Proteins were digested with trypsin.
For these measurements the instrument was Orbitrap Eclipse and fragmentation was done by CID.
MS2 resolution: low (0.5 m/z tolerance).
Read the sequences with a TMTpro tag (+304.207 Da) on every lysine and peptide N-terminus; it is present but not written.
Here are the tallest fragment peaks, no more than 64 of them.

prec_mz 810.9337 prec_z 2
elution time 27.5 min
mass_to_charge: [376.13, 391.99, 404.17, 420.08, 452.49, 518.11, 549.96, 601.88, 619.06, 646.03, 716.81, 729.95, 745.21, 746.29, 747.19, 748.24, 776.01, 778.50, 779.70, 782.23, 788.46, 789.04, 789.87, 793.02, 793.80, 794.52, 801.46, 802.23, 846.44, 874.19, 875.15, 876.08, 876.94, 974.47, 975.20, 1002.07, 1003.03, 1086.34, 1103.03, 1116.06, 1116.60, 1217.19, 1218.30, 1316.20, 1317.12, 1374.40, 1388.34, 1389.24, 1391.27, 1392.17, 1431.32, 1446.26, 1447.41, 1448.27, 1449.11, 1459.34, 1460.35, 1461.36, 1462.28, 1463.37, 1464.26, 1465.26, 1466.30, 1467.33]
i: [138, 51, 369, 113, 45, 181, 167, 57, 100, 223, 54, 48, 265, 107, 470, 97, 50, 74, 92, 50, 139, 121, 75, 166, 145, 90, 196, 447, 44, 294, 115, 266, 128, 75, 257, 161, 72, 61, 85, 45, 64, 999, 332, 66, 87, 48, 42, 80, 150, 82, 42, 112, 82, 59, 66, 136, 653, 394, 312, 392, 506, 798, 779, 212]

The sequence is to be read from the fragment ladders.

Converting the precursor at m/z 810.9337 (2+) to neutral mass gives 1619.853 Da.

y ladder as read from the C-terminus, with water plus a proton (19.018) as the base:
y? 619.06: +600.04 = residues left unassigned
y? 747.19: +128.13 = Q
y? 876.08: +128.89 = E
y? 975.20: +99.12 = V
y? 1217.19: +241.99 = a gap, perhaps E + L/I, or N + Q
Gap between the last y ion and the whole peptide (MH+): 403.67 = V with the terminal +304.21

Stepping through the b ions from the N-terminus, beginning from a proton (1.007):
b2 518.11: +517.10 = a gap, perhaps G + R, or N + V, after taking off the terminal +304.21
b3 646.03: +127.92 = Q
b4 745.21: +99.18 = V
b5 874.19: +128.98 = E
b6 1002.07: +127.88 = Q
b? 1446.26: +444.19 = residues left unassigned
MH+ minus water minus the last b ion: 156.59 = R

The complement of y 1217.19 lies 113.43 from b 518.11: N

Combined: VNQVEQ<gap 444.19>R. These steps give only the mass of each gap.

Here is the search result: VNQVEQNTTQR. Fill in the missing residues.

- NTTQ: calculated 444.197, observed 444.19
Total: 1619.855 Da calculated, 1619.853 Da from the precursor.

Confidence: 99%
Peaks accounted for: {"y(5)": 619.06, "y(6)": 747.19, "y(7)": 876.08, "y(8)": 975.20, "y(10)": 1217.19, "b(2)": 518.11, "b(3)": 646.03, "b(4)": 745.21, "b(5)": 874.19, "b(6)": 1002.07, "b(10)": 1446.26, "y(5)-17": 601.88, "y(6)-17": 729.95, "y(9)-17": 1086.34, "a(1)": 376.13, "b(1) or y(3)": 404.17, "prec-18^2+": 801.46, "b(4) iso1": 746.29, "y(6) iso1": 748.24, "b(5) iso1": 875.15, "y(7) iso1": 876.94, "b(6) iso1": 1003.03, "y(10) iso1": 1218.30, "b(10) iso1": 1447.41}